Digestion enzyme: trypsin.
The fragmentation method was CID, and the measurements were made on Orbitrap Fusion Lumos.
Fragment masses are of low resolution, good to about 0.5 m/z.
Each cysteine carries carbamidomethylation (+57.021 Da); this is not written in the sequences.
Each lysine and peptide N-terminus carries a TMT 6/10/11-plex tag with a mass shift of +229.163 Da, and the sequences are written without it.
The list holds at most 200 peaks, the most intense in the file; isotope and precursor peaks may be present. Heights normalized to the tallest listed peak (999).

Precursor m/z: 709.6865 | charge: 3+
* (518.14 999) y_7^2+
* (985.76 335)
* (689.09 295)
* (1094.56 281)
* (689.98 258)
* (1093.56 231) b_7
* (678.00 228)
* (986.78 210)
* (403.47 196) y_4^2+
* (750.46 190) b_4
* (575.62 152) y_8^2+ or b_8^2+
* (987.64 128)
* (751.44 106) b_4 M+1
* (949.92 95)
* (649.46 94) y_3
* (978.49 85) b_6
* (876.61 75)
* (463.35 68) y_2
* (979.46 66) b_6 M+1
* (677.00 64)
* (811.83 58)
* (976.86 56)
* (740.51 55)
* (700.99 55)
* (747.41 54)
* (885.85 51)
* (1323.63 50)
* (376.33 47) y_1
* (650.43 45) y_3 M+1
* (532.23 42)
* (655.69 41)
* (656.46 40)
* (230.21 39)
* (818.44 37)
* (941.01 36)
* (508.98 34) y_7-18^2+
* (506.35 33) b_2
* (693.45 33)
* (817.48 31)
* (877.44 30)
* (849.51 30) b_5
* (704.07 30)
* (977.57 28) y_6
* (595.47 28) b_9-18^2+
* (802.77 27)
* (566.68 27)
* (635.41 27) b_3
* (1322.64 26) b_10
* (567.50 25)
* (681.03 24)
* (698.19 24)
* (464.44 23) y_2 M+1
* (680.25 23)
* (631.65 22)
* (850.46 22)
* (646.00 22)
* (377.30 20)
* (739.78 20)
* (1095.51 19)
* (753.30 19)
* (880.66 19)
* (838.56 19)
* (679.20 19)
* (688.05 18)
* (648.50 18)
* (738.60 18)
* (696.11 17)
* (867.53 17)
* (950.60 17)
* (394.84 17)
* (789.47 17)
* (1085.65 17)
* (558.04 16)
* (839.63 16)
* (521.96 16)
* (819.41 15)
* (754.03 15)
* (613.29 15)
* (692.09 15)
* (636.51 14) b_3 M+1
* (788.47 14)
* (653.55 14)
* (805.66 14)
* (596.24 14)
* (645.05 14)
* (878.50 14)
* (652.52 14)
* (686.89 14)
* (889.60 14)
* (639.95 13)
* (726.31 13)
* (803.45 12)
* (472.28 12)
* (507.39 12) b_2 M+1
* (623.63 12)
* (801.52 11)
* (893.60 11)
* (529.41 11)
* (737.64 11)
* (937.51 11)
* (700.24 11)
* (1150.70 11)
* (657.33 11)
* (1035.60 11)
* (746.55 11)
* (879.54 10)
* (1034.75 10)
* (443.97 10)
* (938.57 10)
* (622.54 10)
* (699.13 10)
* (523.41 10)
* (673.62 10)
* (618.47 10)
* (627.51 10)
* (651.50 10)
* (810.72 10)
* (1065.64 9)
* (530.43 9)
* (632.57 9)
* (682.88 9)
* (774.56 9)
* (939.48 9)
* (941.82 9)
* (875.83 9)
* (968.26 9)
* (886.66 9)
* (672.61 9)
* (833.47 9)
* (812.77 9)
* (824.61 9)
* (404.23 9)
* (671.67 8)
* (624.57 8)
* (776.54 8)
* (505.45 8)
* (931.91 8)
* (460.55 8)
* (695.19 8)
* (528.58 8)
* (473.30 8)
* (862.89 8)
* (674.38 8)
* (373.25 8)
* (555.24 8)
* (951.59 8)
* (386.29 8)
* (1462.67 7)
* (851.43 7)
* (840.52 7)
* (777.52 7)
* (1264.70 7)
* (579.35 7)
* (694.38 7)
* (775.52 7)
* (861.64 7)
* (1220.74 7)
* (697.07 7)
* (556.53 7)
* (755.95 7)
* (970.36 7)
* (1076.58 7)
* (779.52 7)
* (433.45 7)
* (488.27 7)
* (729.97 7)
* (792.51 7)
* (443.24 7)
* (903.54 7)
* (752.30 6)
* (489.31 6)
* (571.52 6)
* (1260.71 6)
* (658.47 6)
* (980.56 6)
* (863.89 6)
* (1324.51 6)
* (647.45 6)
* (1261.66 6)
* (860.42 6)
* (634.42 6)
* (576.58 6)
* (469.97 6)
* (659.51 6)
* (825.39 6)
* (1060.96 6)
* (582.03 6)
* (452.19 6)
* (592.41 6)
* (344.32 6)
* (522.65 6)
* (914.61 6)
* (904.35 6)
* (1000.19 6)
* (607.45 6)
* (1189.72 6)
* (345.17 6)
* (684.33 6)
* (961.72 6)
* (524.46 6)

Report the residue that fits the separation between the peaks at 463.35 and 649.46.
Observed 186.11, residue mass 186.08, matched to tryptophan (W).

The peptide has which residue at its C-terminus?
Lysine (K).

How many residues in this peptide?
Its length is 14 residues.

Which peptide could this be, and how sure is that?
FEEDVEDGGDRWSK
Estimated probability: 0.99

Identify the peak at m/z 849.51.
That peak, m/z 849.51, is b_5: the first 5 residues (FEEDV), charge 1+.

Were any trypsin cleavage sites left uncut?
The enzyme failed to cut after R11, giving a count of 1.

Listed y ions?
y1, y2, y3, y4, y6 and y7.

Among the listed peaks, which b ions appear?
b2, b3, b4, b5, b6, b7 and b10.